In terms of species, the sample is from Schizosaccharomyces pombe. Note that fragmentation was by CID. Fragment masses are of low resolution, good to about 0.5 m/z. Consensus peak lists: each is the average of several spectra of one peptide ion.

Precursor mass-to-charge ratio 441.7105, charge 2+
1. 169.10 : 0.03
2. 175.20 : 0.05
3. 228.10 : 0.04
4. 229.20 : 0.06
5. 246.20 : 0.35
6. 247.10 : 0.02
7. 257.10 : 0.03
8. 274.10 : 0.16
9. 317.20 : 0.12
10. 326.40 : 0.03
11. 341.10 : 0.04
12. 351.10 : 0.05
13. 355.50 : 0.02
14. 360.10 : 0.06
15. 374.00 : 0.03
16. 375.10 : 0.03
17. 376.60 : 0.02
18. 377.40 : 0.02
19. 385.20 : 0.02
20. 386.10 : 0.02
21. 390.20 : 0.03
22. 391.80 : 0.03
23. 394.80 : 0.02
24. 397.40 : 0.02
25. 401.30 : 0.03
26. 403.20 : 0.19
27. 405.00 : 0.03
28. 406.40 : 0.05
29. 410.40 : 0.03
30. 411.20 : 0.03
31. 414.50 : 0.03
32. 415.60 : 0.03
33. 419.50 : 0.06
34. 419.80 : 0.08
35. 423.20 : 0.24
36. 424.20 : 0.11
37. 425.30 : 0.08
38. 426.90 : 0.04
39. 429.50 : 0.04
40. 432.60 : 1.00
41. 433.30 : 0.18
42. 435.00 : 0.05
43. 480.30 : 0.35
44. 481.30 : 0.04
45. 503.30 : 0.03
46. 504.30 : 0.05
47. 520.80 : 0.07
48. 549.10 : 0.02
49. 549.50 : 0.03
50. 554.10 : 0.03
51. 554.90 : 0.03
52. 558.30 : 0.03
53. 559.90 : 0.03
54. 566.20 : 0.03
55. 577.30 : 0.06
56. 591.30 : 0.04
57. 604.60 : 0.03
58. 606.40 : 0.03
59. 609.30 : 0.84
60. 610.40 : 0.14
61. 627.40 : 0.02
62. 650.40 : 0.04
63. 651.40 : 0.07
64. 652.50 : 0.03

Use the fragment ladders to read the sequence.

For the precursor at m/z 441.7105 in charge state 2+, the neutral mass is 881.406 Da.

y series, reading in from the C-terminus, initial value water plus a proton (19.018):
y1 175.20: +156.18 = R
y3 317.20: +142.00 = tentatively A + A
y4 480.30: +163.10 = Y
y5 609.30: +129.00 = E
Last y -> MH+ (whole peptide): 273.11 = a gap that fits S + W (order open)

Start at 1.007 (a proton) and follow the b series from the N-terminus:
b2 274.10: +273.09 = a gap that fits S + W (order open)
b3 403.20: +129.10 = E
b4 566.20: +163.00 = Y
From the final b ion to the whole peptide (MH+ minus water): 298.20 = a gap, not read here

Sequence with mass gaps: (273.09 Da)EY(142.00 Da)R.

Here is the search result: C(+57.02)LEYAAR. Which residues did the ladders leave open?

C(+57.02)L accounts for the 273.09 gap (calc. 273.115).
AA accounts for the 142.00 gap (calc. 142.074).
Its calculated mass is 881.407 Da, and the precursor gives 881.406.

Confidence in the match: 99%
Fragment annotation: 432.60 -> p-H2O²⁺, 609.30 -> y5, 480.30 -> y4, 246.20 -> y2 or a2, 403.20 -> b3, 274.10 -> b2, 610.40 -> y5 isotope, 317.20 -> y3, 229.20 -> y2-NH3, 175.20 -> y1, 591.30 -> y5-H2O, 481.30 -> y4 isotope, 566.20 -> b4, 385.20 -> b3-H2O